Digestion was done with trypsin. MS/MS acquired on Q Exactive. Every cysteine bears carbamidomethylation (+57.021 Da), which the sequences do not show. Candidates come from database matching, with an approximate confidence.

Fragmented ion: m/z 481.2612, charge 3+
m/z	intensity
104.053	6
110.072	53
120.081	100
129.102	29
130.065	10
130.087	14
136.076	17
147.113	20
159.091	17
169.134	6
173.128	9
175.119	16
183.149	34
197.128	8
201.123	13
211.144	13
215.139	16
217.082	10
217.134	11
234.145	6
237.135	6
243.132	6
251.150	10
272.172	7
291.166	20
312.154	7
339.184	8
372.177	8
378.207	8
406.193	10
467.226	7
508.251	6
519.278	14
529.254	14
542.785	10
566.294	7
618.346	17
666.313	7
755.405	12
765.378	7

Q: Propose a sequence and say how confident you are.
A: {"FPLSELHVIDGSK": "99%"}

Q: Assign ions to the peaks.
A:
120.081,imm(F)
110.072,imm(H)
183.149,internal PL-CO
129.102,y_1-H2O
291.166,y_3
147.113,y_1
618.346,y_6
215.139,internal EL-CO
519.278,y_5
130.087,y_1-NH3
201.123,internal LS
211.144,internal PL
755.405,y_7
217.134,a_2
542.785,y_10^2
217.082,internal SE
251.150,internal LH
406.193,y_4
173.128,internal LS-CO
378.207,y_7^2
467.226,internal SELH
243.132,internal EL
237.135,internal HV
234.145,y_2

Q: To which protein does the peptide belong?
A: CAAX prenyl protease (NCU03637, Q7RVV7), residues 246 to 258.

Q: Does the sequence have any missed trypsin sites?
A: The peptide contains none.

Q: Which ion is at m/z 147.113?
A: That peak, m/z 147.113, is y_1: the last residue (K), charge 1+.